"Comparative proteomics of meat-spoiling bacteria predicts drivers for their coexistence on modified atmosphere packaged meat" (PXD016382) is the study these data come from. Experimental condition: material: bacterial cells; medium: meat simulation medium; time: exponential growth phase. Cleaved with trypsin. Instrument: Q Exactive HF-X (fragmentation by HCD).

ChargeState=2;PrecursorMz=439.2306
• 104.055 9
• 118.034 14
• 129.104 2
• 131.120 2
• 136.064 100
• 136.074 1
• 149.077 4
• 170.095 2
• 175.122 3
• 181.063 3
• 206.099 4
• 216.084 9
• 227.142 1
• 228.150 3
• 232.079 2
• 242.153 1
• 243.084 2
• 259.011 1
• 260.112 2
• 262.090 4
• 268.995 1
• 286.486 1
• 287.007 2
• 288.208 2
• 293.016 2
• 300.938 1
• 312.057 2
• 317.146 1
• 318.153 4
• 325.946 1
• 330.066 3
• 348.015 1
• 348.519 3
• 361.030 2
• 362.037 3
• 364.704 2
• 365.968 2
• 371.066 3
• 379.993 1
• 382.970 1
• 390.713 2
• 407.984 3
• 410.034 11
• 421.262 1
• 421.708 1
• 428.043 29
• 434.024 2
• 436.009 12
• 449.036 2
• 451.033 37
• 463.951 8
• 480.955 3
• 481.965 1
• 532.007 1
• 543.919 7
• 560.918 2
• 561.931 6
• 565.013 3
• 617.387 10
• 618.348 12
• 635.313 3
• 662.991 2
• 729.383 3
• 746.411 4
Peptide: MQGC[Carbamidomethyl]LLR
Assignment confidence: 45%
Measured neutral mass: 876.447 Da
Fragment matches:
mz,ion
104.055,immonium M
175.122,y1
243.084,b2-NH3
288.208,y2
618.348,y5
729.383,y6-NH3
746.411,y6